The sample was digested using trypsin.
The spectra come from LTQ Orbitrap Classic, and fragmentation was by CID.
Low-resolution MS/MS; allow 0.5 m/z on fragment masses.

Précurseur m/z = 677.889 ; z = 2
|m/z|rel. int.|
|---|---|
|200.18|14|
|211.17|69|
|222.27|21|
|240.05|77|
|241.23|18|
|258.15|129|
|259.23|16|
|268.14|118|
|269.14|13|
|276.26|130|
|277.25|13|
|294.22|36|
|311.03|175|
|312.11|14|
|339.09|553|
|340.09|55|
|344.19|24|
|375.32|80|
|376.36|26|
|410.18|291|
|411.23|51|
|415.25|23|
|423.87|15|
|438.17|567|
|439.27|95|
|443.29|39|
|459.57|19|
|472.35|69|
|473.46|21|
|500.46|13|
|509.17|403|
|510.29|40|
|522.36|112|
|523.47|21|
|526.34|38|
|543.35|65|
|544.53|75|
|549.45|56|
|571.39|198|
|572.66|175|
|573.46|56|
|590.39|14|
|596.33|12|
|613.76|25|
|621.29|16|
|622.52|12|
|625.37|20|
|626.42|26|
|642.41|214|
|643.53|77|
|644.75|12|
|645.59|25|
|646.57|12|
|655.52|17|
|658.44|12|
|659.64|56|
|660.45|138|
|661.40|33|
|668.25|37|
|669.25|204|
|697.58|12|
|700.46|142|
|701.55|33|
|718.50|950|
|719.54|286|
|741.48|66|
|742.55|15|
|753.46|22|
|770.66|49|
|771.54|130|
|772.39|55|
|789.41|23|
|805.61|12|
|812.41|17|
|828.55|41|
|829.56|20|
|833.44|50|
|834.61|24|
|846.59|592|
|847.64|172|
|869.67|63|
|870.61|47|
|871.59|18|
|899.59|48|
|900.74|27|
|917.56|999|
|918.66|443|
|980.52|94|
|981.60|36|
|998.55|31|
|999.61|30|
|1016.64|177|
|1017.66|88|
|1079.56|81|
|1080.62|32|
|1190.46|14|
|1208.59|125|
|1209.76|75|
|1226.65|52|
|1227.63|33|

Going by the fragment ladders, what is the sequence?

A precursor at m/z 677.889 with charge 2+ means a neutral mass of 1353.763 Da.

With water plus a proton (19.018) as the starting point, the y ladder from the C-terminus reads:
y2 276.26: +257.24 = tentatively A + W, or E + K/Q, or R + T, order unknown
y3 375.32: +99.06 = V
y4 522.36: +147.04 = F
y6 718.50: +196.14 = tentatively P + V, order unknown
y7 846.59: +128.09 = K/Q
y8 917.56: +70.97 = A
y9 1016.64: +99.08 = V
Gap from the last y ion to MH+: 338.13 = a stretch that the mass alone does not identify

The b ladder begins at 1.007 (a proton) and is read from the N-terminus:
b2 211.17: +210.16 = tentatively L/I + P, order unknown
b3 268.14: +56.97 = G
b4 339.09: +70.95 = A
b5 438.17: +99.08 = V
b(n) 833.44: +395.27 = a stretch that the mass alone does not identify
b(n) 980.52: +147.08 = F
b(n) 1079.56: +99.04 = V
b(n) 1208.59: +129.03 = E
Delta (MH+ - H2O - last b): 128.17 = K/Q

Putting the steps together: <210.16>GAVA(K/Q)<196.14>FVE(K/Q). This is not a full sequence.

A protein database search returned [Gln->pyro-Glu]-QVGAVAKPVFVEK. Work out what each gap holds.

- [Gln->pyro-Glu]-QV: calculated 210.100, observed 210.16
- PV: calculated 196.121, observed 196.14
Peptide mass: 1353.766 Da (calculated).

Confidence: 99%
Matched peaks:
* 211.17 = b2
* 240.05 = a3
* 258.15 = y2-H2O
* 268.14 = b3
* 276.26 = y2
* 339.09 = b4
* 375.32 = y3
* 376.36 = y3 13C
* 410.18 = a5
* 438.17 = b5
* 439.27 = b5 13C
* 509.17 = b6 or y9++
* 522.36 = y4
* 523.47 = y4 13C
* 544.53 = y10++
* 669.25 = prec-H2O++
* 700.46 = y6-H2O
* 718.50 = y6
* 719.54 = y6 13C
* 828.55 = y7-H2O
* 833.44 = b9
* 834.61 = b9 13C
* 846.59 = y7
* 847.64 = y7 13C
* 899.59 = y8-H2O
* 900.74 = y8-H2O 13C
* 917.56 = y8
* 918.66 = y8 13C
* 980.52 = b10
* 981.60 = b10 13C
* 998.55 = y9-H2O
* 1016.64 = y9
* 1017.66 = y9 13C
* 1079.56 = b11
* 1080.62 = b11 13C
* 1208.59 = b12
* 1209.76 = b12 13C
* 1226.65 = y12-NH3
* 1227.63 = y12-NH3 13C